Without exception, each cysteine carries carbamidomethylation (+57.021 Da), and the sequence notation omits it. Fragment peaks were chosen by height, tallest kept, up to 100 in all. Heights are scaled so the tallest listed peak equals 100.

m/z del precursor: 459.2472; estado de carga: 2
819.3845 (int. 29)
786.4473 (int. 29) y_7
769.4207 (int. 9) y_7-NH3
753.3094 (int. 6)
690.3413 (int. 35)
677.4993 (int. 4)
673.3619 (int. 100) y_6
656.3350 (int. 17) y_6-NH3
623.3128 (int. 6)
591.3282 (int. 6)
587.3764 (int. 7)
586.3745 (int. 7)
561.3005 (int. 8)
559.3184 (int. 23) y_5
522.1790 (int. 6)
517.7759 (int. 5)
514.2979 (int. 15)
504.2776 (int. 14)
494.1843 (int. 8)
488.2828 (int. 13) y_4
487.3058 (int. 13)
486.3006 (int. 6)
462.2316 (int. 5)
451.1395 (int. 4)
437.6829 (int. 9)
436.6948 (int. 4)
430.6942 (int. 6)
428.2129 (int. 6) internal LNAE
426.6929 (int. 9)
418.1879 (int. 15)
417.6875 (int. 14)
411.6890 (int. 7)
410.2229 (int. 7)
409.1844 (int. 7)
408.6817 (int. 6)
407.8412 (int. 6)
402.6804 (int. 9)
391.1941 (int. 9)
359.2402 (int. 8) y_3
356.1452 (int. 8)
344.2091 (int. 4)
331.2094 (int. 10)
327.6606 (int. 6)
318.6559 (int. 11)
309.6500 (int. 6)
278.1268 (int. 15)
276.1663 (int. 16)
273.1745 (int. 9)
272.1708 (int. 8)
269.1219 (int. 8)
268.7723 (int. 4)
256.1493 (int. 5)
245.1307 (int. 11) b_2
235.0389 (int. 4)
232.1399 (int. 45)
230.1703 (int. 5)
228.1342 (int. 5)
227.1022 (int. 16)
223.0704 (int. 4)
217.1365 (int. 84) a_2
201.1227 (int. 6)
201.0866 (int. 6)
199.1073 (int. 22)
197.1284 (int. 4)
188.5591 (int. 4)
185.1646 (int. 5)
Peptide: MLNAEIAR [99%]
Formula: C38H68N12O12S
Mass error: -0.2 ppm
Share of listed intensity explained: 36%
Organism: Chaetomium thermophilum
Measured neutral mass: 916.480 Da

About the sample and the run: The specimen is from Thermochaetoides thermophila. Sample details: material: purified mitochondrial complex I. Protein digestion was performed with trypsin. Acquisition: HCD on Orbitrap Fusion Lumos.